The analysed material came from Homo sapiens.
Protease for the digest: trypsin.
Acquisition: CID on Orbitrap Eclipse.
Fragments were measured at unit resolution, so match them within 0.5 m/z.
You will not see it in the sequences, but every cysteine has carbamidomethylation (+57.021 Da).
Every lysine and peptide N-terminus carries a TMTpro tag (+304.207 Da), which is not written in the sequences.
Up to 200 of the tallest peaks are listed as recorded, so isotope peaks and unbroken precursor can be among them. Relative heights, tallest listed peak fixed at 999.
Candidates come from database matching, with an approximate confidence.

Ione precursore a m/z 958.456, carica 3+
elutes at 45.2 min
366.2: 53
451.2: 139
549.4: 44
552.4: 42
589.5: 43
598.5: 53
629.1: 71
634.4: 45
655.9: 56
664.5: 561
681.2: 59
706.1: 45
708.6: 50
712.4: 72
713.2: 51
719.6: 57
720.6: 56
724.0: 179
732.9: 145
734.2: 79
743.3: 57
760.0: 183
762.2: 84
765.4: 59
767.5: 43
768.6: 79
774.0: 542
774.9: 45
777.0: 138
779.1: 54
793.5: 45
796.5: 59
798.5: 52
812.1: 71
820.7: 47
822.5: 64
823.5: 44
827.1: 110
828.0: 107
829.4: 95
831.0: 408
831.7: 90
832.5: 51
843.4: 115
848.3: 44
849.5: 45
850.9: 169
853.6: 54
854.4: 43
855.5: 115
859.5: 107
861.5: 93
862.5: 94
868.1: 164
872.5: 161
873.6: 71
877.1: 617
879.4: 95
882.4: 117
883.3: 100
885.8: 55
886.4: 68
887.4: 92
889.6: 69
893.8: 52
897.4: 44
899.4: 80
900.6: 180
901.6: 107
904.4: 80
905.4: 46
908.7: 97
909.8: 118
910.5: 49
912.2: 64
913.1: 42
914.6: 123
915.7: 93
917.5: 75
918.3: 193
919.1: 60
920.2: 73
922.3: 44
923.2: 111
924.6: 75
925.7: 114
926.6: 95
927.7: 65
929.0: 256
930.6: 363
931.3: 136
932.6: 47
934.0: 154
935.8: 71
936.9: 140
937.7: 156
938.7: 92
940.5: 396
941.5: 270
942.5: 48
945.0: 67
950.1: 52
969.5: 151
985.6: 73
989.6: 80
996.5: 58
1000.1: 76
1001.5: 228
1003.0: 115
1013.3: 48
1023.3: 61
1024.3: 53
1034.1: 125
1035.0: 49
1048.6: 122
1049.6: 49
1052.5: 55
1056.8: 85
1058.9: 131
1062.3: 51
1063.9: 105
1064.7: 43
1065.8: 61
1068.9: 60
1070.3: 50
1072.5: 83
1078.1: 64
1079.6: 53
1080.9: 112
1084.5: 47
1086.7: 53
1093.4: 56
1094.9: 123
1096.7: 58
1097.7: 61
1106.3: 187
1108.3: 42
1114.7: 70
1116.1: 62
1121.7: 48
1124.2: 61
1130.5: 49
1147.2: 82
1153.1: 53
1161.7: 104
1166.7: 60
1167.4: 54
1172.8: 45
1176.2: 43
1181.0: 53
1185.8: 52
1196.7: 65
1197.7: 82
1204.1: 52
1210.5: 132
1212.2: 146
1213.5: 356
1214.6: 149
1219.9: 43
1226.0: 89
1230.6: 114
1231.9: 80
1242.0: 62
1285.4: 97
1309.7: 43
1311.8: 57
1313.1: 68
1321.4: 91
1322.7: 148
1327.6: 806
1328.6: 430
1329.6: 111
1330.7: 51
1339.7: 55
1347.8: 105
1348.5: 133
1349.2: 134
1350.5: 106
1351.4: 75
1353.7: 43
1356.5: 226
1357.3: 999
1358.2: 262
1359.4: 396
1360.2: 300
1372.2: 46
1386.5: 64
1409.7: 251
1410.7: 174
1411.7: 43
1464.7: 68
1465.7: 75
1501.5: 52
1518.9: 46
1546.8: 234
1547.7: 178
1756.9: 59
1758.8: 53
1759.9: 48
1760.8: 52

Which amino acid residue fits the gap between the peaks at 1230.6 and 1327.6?
Here the gap is 97.0, a match for proline (P) with its residue mass of 97.1.

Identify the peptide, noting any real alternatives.
1. SCESNSPFPVHPGTAECCTK (high)

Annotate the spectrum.
451.2 y1; 664.5 y9²⁺; 681.2 b3; 712.4 y3; 732.9 y10²⁺; 774.0 b11²⁺; 831.0 y12²⁺; 850.9 b13²⁺; 872.5 y4; 873.6 y4+i; 882.4 b5; 904.4 y13²⁺; 936.9 b15²⁺; 969.5 b6; 996.5 y15²⁺; 1001.5 y5; 1072.5 y6; 1161.7 y18²⁺ or b18²⁺; 1212.2 b19²⁺; 1213.5 b8; 1214.6 b8+i; 1230.6 y8; 1327.6 y9; 1328.6 y9+i; 1409.7 b10; 1410.7 b10+i; 1464.7 y10; 1465.7 y10+i; 1546.8 b11; 1547.7 b11+i

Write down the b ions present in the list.
b3, b5, b6, b8, b10, b11, b13, b15 and b19.

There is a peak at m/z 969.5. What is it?
m/z 969.5: b6, the first 6 residues (SCESNS), charge 1+.

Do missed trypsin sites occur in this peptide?
Count: 0.

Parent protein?
Vitamin D-binding protein (GC, P02774), residues 95 to 114.